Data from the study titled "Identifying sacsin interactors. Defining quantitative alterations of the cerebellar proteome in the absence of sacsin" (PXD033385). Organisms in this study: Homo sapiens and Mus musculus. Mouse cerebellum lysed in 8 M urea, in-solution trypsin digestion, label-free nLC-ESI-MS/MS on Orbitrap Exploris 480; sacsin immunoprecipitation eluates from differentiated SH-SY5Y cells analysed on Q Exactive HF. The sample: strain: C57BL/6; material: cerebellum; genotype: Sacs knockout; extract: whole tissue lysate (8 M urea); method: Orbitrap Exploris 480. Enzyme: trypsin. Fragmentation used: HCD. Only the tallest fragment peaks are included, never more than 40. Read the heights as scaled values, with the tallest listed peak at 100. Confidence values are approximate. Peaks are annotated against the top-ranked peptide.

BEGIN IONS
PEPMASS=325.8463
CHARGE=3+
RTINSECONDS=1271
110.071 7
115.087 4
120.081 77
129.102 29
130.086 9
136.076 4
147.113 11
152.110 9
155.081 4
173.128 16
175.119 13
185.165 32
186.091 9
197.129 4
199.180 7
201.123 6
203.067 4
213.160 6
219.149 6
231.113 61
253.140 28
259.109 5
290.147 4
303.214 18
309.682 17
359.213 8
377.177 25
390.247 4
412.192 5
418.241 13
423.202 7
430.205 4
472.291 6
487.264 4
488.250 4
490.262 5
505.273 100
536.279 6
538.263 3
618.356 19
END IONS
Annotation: 175.12 [y1], 253.14 [y5++], 309.68 [y6++], 418.24 [y4], 487.26 [y5-H2O], 488.25 [y5-NH3], 505.27 [y5], 618.36 [y6]
Plausible peptides:
1. QASAISVGSR	55%